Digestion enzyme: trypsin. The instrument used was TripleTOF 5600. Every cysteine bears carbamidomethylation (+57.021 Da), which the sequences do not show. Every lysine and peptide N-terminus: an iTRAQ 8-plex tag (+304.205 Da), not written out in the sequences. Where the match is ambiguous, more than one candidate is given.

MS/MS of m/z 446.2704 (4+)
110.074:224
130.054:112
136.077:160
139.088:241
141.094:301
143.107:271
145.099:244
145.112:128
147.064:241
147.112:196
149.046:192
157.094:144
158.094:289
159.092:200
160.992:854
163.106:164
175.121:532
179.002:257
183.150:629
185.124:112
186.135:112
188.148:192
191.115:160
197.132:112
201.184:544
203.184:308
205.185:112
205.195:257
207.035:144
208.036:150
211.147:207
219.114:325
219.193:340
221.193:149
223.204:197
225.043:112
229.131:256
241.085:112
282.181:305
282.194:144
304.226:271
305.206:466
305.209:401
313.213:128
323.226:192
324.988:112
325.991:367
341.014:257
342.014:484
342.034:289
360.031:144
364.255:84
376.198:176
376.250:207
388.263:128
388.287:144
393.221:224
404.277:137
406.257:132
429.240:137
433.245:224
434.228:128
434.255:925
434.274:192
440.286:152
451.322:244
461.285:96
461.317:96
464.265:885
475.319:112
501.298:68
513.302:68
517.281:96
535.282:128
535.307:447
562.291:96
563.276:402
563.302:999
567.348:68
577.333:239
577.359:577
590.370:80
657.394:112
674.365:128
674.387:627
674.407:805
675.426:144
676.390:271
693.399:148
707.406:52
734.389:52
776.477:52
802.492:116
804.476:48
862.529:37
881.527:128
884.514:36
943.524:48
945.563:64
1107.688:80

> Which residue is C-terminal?
R, arginine.

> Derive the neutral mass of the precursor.
1781.052 Da, the result of (m/z minus 1.00728) times 4.

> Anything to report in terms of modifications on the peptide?
No.

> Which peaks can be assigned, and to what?
175.121 [y_1 +R], 393.221 [y_3 +FA], 464.265 [y_4 +A], 577.359 [y_5 +I], 674.407 [y_6 +P], 434.255 [b_1 +E], 563.302 [b_2 +E], 676.390 [b_3 +L], 804.476 [b_9²⁺], 158.094 [y_1-NH3], 229.131 [y_2-NH3], 376.198 [y_3-NH3], 406.257 [a_1], 535.307 [a_2], 282.181 [int(PIA)]

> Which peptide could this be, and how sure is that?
{"EELKPIAFAR": "near certain"}

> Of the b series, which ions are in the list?
b1, b2, b3 and b9.

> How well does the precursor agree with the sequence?
Calculated m/z 446.2738 implies an error of -7.6 ppm.

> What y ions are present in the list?
y1, y3, y4, y5 and y6.

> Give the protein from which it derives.
Dihydrolipoamide acetyltransferase component of pyruvate dehydrogenase complex (DBT, A0ABI7YYP4), residues 299 to 308.